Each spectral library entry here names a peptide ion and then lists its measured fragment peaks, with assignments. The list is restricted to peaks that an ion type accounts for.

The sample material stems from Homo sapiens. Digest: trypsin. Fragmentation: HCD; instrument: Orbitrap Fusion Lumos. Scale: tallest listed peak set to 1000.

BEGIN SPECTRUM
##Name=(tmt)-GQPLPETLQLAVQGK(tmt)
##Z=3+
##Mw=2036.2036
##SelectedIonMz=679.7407
# m/z|Abundance|Annotation
187.144|50|internal TL-CO
197.128|21|internal TL-H2O
199.108|19|internal PE-CO
214.155|19|internal LQ-CO
215.139|35|internal TL
227.103|80|internal PE
230.170|163|intact tag
242.150|81|internal LQ
310.140|243|internal PET-H2O
328.150|146|internal PET
343.198|35|internal TLQ
376.276|178|y1
387.258|33|a2
415.250|211|b2
433.298|622|y2
441.233|25|internal LPET
512.305|36|b3
543.345|26|y8++
544.331|108|y3-NH3
561.355|510|y3
569.293|159|internal PETLQ
597.392|114|a4
625.386|1000|b4
660.423|372|y4
714.438|28|y5-NH3
731.461|316|y5
823.488|25|a6
844.542|143|y6
851.479|240|b6
934.519|214|b7-H2O
952.527|278|b7
972.596|43|y7
1047.600|37|b8-H2O
1065.610|179|b8
1193.667|153|b9
END SPECTRUM
Assignment confidence: confident

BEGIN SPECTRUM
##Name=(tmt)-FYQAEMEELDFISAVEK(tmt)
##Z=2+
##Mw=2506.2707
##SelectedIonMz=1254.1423
# m/z|Abundance|Annotation
120.080|69|Imm-F
230.170|1000|intact tag
261.089|76|internal EM
349.245|188|a1
376.275|584|y1
377.239|453|b1
505.318|376|y2
512.304|113|a2
540.303|303|b2
604.389|261|y3
640.366|108|a3
668.362|461|b3
675.428|190|y4
739.395|252|b4
762.456|447|y5
840.440|98|a5
868.441|469|b5
875.533|119|y6
999.480|240|b6
1022.610|391|y7
1128.518|229|b7
1137.644|140|y8
1138.638|144|y8 M+1
1257.564|212|b8
1485.684|170|b10
1486.685|197|b10 M+1
END SPECTRUM
Assignment confidence: confident

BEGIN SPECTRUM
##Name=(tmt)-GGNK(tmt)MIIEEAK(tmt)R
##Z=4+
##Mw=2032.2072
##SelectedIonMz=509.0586
# m/z|Abundance|Annotation
175.118|586|y1
230.170|1000|intact tag
302.211|527|y3++
366.732|669|y4++
408.262|780|b4++
473.781|822|b5++
515.349|153|y2-NH3
530.323|935|b6++
544.338|73|y7++
583.014|62|y11+++
586.382|167|y3-NH3
586.866|333|b7++
609.859|116|y8++
620.365|584|b11+++
651.387|571|b8++
715.439|110|y4-NH3
715.908|254|b9++
716.411|270|b9++ M+1
751.424|64|b10++
844.475|160|y5-NH3
957.560|83|y6-NH3
974.579|100|y6
1087.664|94|y7
END SPECTRUM
Assignment confidence: confident

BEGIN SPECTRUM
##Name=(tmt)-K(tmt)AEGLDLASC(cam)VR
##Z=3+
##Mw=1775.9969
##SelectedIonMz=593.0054
# m/z|Abundance|Annotation
133.042|43|Imm-C(cam)
158.091|62|y1-NH3
175.118|308|y1
230.169|386|intact tag
248.070|29|internal SC(cam)
257.160|69|y2-NH3
274.186|42|y2
294.217|88|b1++
329.735|62|b2++
394.257|234|b3++
417.195|34|y3-NH3
422.768|169|b4++
479.309|100|b5++
504.227|36|y4-NH3
521.249|74|y4
536.823|1000|b6++
587.002|127|precursor-H2O+++
628.884|341|b8++
663.394|144|b9-H2O++
672.399|161|b9++
705.371|434|y6
743.408|64|b10-H2O++
752.414|83|b10++
820.401|151|y7
933.488|42|y8
990.504|208|y9
1119.548|68|y10
1190.586|115|y11
END SPECTRUM
Assignment confidence: confident